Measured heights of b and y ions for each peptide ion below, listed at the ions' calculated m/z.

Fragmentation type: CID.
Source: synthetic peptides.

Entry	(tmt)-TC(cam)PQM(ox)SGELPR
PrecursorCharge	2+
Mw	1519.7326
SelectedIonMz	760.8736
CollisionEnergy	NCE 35
| m/z | I (%) | label |
| :-: | :-: | :-: |
| 272.172 | 27 | y2 |
| 331.218 | 32 | b1 |
| 385.256 | 94 | y3 |
| 403.197 | 4 | y7++ |
| 491.249 | 66 | b2 |
| 515.753 | 5 | y9++ |
| 571.320 | 17 | y5 |
| 588.301 | 3 | b3 |
| 595.768 | 7 | y10++ |
| 658.352 | 30 | y6 |
| 716.360 | 30 | b4 |
| 805.387 | 8 | y7 |
| 863.395 | 10 | b5 |
| 933.446 | 1 | y8 |
| 950.427 | 5 | b6 |
| 1007.449 | 4 | b7 |
| 1030.499 | 76 | y9 |
| 1136.491 | 100 | b8 |
| 1190.529 | 50 | y10 |
| 1249.575 | 64 | b9 |
| 1346.628 | 3 | b10 |

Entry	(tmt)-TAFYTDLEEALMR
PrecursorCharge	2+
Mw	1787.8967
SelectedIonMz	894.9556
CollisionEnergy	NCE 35
| m/z | I (%) | label |
| :-: | :-: | :-: |
| 306.159 | 1 | y2 |
| 331.218 | 13 | b1 |
| 374.687 | 4 | y6++ |
| 402.255 | 21 | b2 |
| 419.243 | 3 | y3 |
| 490.281 | 32 | y4 |
| 549.323 | 29 | b3 |
| 619.323 | 27 | y5 |
| 620.798 | 6 | y10++ |
| 712.387 | 23 | b4 |
| 748.366 | 6 | y6 |
| 813.434 | 11 | b5 |
| 861.450 | 100 | y7 |
| 928.461 | 91 | b6 |
| 976.477 | 11 | y8 |
| 1041.545 | 19 | b7 |
| 1077.525 | 24 | y9 |
| 1170.588 | 25 | b8 |
| 1240.588 | 30 | y10 |
| 1299.631 | 21 | b9 |
| 1370.668 | 11 | b10 |
| 1387.656 | 22 | y11 |
| 1458.693 | 21 | y12 |
| 1483.752 | 8 | b11 |
| 1614.792 | 6 | b12 |

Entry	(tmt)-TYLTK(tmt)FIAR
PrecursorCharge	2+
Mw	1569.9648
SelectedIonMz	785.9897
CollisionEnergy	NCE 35
| m/z | I (%) | label |
| :-: | :-: | :-: |
| 246.156 | 3 | y2 |
| 331.218 | 22 | b1 |
| 359.240 | 7 | y3 |
| 432.287 | 2 | y5++ |
| 482.811 | 3 | y6++ |
| 494.281 | 32 | b2 |
| 506.309 | 16 | y4 |
| 533.339 | 16 | b5++ |
| 539.353 | 12 | y7++ |
| 606.873 | 49 | b6++ |
| 607.365 | 36 | b3 |
| 620.884 | 31 | y8++ |
| 663.415 | 74 | b7++ |
| 698.934 | 68 | b8++ |
| 708.413 | 100 | b4 |
| 863.566 | 16 | y5 |
| 964.614 | 45 | y6 |
| 1065.671 | 15 | b5 |
| 1077.698 | 38 | y7 |
| 1212.739 | 16 | b6 |
| 1240.761 | 57 | y8 |
| 1325.823 | 21 | b7 |
| 1396.860 | 54 | b8 |

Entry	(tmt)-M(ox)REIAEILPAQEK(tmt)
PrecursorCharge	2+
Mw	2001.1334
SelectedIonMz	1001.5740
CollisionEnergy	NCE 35
| m/z | I (%) | label |
| :-: | :-: | :-: |
| 376.276 | 39 | y1 |
| 377.206 | 6 | b1 |
| 505.318 | 11 | y2 |
| 533.307 | 5 | b2 |
| 544.802 | 2 | b7++ |
| 601.344 | 2 | b8++ |
| 633.377 | 10 | y3 |
| 662.349 | 3 | b3 |
| 670.903 | 3 | y10++ |
| 685.389 | 3 | b10++ |
| 704.414 | 3 | y4 |
| 775.433 | 3 | b4 |
| 801.467 | 100 | y5 |
| 813.475 | 10 | y12++ |
| 846.471 | 15 | b5 |
| 914.551 | 29 | y6 |
| 975.513 | 15 | b6 |
| 1027.635 | 21 | y7 |
| 1088.597 | 15 | b7 |
| 1156.677 | 6 | y8 |
| 1201.681 | 53 | b8 |
| 1227.715 | 5 | y9 |
| 1340.799 | 8 | y10 |
| 1369.771 | 5 | b10 |
| 1469.841 | 8 | y11 |
| 1497.830 | 13 | b11 |
| 1625.942 | 6 | y12 |
| 1626.872 | 19 | b12 |

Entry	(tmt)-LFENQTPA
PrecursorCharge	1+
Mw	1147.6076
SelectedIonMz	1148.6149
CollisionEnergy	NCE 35
| m/z | I (%) | label |
| :-: | :-: | :-: |
| 343.254 | 2 | b1 |
| 490.323 | 4 | b2 |
| 619.365 | 13 | b3 |
| 733.408 | 11 | b4 |
| 806.368 | 1 | y7 |
| 861.467 | 33 | b5 |
| 962.514 | 100 | b6 |
| 1059.567 | 45 | b7 |

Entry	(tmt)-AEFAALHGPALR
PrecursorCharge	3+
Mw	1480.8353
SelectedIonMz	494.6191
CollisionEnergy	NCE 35
| m/z | I (%) | label |
| :-: | :-: | :-: |
| 175.119 | 8 | y1 |
| 288.203 | 3 | y2 |
| 325.690 | 51 | y6++ |
| 382.232 | 6 | y7++ |
| 417.751 | 5 | y8++ |
| 430.250 | 4 | b2 |
| 456.293 | 30 | y4 |
| 485.271 | 31 | b7++ |
| 513.314 | 100 | y5 |
| 526.804 | 3 | y10++ |
| 562.309 | 4 | b9++ |
| 577.318 | 7 | b3 |
| 597.827 | 7 | b10++ |
| 648.355 | 12 | b4 |
| 650.373 | 40 | y6 |
| 654.369 | 8 | b11++ |
| 719.393 | 43 | b5 |
| 763.457 | 3 | y7 |
| 832.477 | 52 | b6 |
| 834.494 | 6 | y8 |

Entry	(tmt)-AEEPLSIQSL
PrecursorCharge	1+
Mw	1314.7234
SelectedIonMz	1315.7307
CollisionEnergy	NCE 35
| m/z | I (%) | label |
| :-: | :-: | :-: |
| 430.250 | 29 | b2 |
| 559.292 | 100 | b3 |
| 656.345 | 17 | b4 |
| 757.445 | 24 | y7 |
| 769.429 | 59 | b5 |
| 856.461 | 70 | b6 |
| 886.488 | 5 | y8 |
| 969.545 | 53 | b7 |
| 1015.531 | 23 | y9 |
| 1097.604 | 52 | b8 |
| 1184.636 | 18 | b9 |

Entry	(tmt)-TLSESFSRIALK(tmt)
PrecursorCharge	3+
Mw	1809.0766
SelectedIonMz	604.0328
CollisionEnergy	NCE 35
| m/z | I (%) | label |
| :-: | :-: | :-: |
| 188.642 | 2 | y1++ |
| 331.218 | 8 | b1 |
| 376.276 | 28 | y1 |
| 415.295 | 3 | y5++ |
| 444.302 | 8 | b2 |
| 458.811 | 4 | y6++ |
| 489.360 | 27 | y2 |
| 531.334 | 8 | b3 |
| 532.345 | 5 | y7++ |
| 560.397 | 44 | y3 |
| 569.309 | 30 | b8++ |
| 575.861 | 100 | y8++ |
| 625.851 | 3 | b9++ |
| 640.382 | 5 | y9++ |
| 660.377 | 36 | b4 |
| 661.369 | 19 | b10++ |
| 673.481 | 31 | y4 |
| 683.898 | 20 | y10++ |
| 717.911 | 15 | b11++ |
| 740.440 | 31 | y11++ |
| 747.409 | 15 | b5 |
| 829.582 | 14 | y5 |
| 894.477 | 8 | b6 |
| 981.509 | 4 | b7 |

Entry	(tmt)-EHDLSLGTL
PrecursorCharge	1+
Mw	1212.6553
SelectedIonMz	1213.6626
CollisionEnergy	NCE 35
| m/z | I (%) | label |
| :-: | :-: | :-: |
| 359.213 | 5 | b1 |
| 496.272 | 12 | b2 |
| 603.371 | 2 | y6 |
| 611.299 | 100 | b3 |
| 724.383 | 52 | b4 |
| 811.415 | 54 | b5 |
| 855.457 | 20 | y8 |
| 924.499 | 68 | b6 |
| 981.520 | 53 | b7 |
| 1082.568 | 43 | b8 |

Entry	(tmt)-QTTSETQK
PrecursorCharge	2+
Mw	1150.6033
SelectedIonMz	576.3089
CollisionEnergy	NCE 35
| m/z | I (%) | label |
| :-: | :-: | :-: |
| 275.171 | 3 | y2 |
| 296.650 | 3 | y5++ |
| 358.229 | 23 | b1 |
| 376.219 | 40 | y3 |
| 459.276 | 9 | b2 |
| 505.262 | 12 | y4 |
| 560.324 | 42 | b3 |
| 592.294 | 3 | y5 |
| 647.356 | 24 | b4 |
| 693.341 | 4 | y6 |
| 776.399 | 100 | b5 |
| 794.389 | 18 | y7 |
| 877.446 | 42 | b6 |
| 1005.505 | 49 | b7 |

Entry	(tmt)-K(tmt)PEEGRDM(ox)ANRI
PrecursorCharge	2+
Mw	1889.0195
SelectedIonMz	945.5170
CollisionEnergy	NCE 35
| m/z | I (%) | label |
| :-: | :-: | :-: |
| 587.428 | 50 | b1 |
| 620.318 | 33 | y5 |
| 735.345 | 17 | y6 |
| 813.523 | 50 | b3 |
| 879.970 | 100 | b11++ |
| 1155.689 | 17 | b6 |
| 1270.716 | 83 | b7 |

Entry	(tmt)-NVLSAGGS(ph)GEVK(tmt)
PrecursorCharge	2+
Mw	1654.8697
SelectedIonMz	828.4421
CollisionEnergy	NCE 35
| m/z | I (%) | label |
| :-: | :-: | :-: |
| 344.213 | 19 | b1 |
| 376.276 | 100 | y1 |
| 443.282 | 36 | b2 |
| 471.728 | 5 | y7++ |
| 475.344 | 39 | y2 |
| 507.247 | 2 | y8++ |
| 550.763 | 2 | y9++ |
| 556.366 | 58 | b3 |
| 604.387 | 7 | y3 |
| 607.305 | 2 | y10++ |
| 643.398 | 41 | b4 |
| 656.839 | 8 | y11++ |
| 661.408 | 78 | y4 |
| 714.435 | 37 | b5 |
| 771.456 | 58 | b6 |
| 885.428 | 7 | y6 |
| 942.450 | 15 | y7 |
| 995.476 | 7 | b8 |
| 1013.487 | 10 | y8 |
| 1052.498 | 7 | b9 |
| 1100.519 | 27 | y9 |
| 1181.540 | 15 | b10 |
| 1213.603 | 10 | y10 |
| 1280.609 | 24 | b11 |
| 1312.671 | 8 | y11 |